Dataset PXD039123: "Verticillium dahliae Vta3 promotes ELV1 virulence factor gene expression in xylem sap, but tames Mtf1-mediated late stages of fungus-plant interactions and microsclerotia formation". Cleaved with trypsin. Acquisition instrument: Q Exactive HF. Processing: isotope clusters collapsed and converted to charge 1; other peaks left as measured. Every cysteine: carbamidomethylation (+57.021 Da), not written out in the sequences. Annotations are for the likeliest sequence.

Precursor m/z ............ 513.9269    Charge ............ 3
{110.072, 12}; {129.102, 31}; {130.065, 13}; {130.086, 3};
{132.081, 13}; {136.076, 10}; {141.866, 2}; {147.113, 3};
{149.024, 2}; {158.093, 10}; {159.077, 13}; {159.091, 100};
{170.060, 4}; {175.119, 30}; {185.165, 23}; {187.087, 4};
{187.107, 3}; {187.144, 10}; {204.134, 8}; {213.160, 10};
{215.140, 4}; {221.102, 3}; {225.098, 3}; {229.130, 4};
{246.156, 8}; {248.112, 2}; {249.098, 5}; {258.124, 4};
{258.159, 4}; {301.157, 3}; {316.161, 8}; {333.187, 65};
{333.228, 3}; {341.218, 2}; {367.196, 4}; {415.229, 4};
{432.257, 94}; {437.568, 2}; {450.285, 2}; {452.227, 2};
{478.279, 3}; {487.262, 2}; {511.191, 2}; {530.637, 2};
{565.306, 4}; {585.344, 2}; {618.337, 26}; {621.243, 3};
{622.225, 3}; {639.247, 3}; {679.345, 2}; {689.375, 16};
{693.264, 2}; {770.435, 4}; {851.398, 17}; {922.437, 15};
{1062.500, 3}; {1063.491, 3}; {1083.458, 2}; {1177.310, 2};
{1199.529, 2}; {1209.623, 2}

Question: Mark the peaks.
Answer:
* 175.119 = y1
* 246.156 = y2
* 333.187 = y3
* 432.257 = y4
* 618.337 = y5
* 689.375 = y6
* 1062.500 = y10
* 213.160 = b2
* 341.218 = b3
* 478.279 = b4
* 565.306 = b5
* 679.345 = b6
* 851.398 = b8
* 922.437 = b9
* 158.093 = y1-17
* 229.130 = y2-17
* 316.161 = y3-17
* 415.229 = y4-17
* 301.157 = y5-17^2+
* 185.165 = a2
* 450.285 = a4
* 159.077 = int(SA)
* 187.107 = int(VS)
* 225.098 = int(HS)
* 258.124 = int(AW)
* 452.227 = int(VQHS)
* 110.072 = imm H
* 159.091 = imm W

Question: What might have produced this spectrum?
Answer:
  IVQHSNGDAWVSAR - 0.99

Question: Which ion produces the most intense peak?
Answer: Identity of m/z 159.091: imm W - the immonium ion of tryptophan.

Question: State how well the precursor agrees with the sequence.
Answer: Since the calculated m/z is 513.9269, the error works out to -0.1 ppm.